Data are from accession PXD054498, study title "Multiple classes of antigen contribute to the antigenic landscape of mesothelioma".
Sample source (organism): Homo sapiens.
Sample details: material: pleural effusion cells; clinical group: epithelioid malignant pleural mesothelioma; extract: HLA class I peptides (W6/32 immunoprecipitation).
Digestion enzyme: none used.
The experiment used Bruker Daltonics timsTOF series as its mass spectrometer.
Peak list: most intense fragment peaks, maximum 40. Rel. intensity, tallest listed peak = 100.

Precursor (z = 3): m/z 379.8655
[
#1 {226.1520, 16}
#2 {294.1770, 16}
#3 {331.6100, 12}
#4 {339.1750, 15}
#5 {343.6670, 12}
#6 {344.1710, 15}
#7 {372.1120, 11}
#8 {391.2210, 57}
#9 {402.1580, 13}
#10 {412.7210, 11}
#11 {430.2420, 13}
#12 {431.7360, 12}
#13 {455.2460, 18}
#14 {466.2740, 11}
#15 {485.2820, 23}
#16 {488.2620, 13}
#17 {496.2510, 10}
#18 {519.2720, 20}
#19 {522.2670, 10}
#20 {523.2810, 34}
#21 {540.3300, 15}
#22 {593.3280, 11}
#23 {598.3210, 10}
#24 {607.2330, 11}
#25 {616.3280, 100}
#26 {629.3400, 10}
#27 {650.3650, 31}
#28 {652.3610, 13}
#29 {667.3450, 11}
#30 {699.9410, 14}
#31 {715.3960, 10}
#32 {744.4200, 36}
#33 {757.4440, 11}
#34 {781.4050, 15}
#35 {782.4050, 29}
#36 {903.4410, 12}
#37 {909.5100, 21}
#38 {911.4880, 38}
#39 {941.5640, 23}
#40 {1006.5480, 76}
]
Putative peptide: MPKMKMPKF, high, 99%
Modified residues: none
Precursor mass error: -14.2 ppm
Matched intensity: 51%
Backbone bonds with an ion: 7 of 8
Protein match: Neuroblast differentiation-associated protein AHNAK (AHNAK, Q09666)
Species: Homo sapiens
Peak labels: 226.1520 [int(PK)], 294.1770 [y2], 339.1750 [b3-H2O], 391.2210 [y3], 455.2460 [y7²⁺], 485.2820 [int(PKMK)], 519.2720 [int(KMKM)], 522.2670 [y4], 598.3210 [b5-H2O], 616.3280 [b5], 650.3650 [y5], 781.4050 [y6], 909.5100 [y7], 1006.5480 [y8]